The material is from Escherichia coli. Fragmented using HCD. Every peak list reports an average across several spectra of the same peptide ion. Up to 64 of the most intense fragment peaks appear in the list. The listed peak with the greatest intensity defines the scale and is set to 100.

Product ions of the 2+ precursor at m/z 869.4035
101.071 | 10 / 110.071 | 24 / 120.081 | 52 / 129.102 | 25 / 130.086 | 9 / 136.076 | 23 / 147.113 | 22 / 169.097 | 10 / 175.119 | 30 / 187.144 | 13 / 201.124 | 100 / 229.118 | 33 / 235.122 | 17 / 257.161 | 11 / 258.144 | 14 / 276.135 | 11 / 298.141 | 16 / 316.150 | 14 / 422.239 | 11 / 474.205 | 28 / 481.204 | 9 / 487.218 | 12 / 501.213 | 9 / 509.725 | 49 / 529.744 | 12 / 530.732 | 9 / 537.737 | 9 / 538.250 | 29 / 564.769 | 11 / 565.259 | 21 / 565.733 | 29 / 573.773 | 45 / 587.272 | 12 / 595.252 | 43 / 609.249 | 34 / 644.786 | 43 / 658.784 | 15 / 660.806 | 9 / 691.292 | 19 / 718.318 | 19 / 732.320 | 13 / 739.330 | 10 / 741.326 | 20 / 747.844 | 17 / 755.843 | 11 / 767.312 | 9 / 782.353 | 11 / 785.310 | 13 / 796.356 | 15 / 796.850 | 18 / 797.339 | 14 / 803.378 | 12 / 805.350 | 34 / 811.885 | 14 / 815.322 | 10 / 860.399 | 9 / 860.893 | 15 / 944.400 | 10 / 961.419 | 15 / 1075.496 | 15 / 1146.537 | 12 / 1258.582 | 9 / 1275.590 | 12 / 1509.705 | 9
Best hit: DISFEAPNAPHVFQK with a potassium ion in place of a proton (+37.956 Da); the site is not settled
Posterior probability: 0.99
Could also be: -
From protein: Protein-export protein SecB (secB, P0AG86)
Labelled peaks:
101.071: imm. Q
110.071: imm. H
120.081: imm. F
129.102: y1-H2O
130.086: y1-NH3
147.113: y1
201.124: a2
229.118: b2
257.161: y2-H2O
258.144: y2-NH3
298.141: b3-H2O
316.150: b3
422.239: y3
609.249: b11^2
658.784: b12^2
732.320: b13^2
796.356: b14^2
796.850: b14^2 iso1
797.339: b14^2 iso2
803.378: y14-NH3^2
811.885: y14^2
860.399: prec-H2O^2
860.893: prec-NH3^2
1258.582: y11-NH3
1275.590: y11
1509.705: y13